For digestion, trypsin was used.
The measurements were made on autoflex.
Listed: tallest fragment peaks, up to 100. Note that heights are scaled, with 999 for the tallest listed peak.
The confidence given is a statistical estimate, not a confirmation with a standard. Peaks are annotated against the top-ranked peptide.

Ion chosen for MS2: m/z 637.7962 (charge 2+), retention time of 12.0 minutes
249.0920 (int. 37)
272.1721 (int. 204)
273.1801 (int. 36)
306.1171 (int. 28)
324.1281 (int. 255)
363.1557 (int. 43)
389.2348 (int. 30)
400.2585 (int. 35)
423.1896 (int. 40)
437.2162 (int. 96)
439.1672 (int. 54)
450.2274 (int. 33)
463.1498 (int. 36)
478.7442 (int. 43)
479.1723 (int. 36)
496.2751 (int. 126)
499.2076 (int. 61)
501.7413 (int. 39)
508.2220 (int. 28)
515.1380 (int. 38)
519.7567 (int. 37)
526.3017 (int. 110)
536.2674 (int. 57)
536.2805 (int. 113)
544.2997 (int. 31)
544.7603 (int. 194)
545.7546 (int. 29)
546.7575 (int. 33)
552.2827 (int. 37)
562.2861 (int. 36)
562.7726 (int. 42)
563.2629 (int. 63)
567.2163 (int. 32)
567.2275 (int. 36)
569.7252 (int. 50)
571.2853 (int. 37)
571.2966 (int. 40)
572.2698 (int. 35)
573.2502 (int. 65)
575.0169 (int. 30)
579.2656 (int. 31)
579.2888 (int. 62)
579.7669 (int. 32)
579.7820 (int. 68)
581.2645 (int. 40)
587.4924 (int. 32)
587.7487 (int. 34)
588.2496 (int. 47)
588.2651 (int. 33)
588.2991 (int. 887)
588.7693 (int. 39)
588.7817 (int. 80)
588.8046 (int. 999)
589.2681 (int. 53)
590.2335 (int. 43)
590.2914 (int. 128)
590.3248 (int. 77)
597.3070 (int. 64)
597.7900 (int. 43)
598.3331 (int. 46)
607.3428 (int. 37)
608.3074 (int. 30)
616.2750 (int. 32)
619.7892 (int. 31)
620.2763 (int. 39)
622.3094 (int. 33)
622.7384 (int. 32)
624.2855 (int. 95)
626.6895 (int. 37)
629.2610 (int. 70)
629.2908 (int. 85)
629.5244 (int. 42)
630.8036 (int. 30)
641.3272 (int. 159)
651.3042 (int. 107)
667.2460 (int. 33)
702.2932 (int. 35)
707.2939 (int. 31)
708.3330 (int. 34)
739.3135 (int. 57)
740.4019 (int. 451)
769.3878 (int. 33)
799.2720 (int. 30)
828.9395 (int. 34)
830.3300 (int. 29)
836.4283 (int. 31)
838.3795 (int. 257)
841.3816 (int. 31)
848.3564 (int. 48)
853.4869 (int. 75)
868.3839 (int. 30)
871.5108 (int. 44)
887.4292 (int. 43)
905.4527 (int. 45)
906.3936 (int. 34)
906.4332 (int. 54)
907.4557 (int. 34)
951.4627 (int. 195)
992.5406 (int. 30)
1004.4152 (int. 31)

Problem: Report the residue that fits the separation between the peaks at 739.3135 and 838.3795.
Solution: The residue matching the gap of 99.0660 is valine (V), residue mass 99.0684.

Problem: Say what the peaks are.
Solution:
| m/z | ion |
|---|---|
| 272.1721 | y2 |
| 439.1672 | y3 |
| 624.2855 | y5 |
| 739.3135 | y6 |
| 838.3795 | y7 |
| 951.4627 | y8 |
| 544.7603 | y9 2+ |
| 324.1281 | b3 |
| 437.2162 | b4 |
| 536.2805 | b5 |
| 651.3042 | b6 |
| 708.3330 | b7 |
| 836.4283 | b8 |
| 526.3017 | y5-H3PO4 |
| 641.3272 | y6-H3PO4 |
| 740.4019 | y7-H3PO4 |
| 853.4869 | y8-H3PO4 |
| 306.1171 | b3-H2O |
| 905.4527 | b9-H3PO4 |
| 588.8046 | p-H3PO4 2+ |
| 629.2908 | p-NH3 2+ |

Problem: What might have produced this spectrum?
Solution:
1) GEHLVDGKS[+79.9663]PR (99%)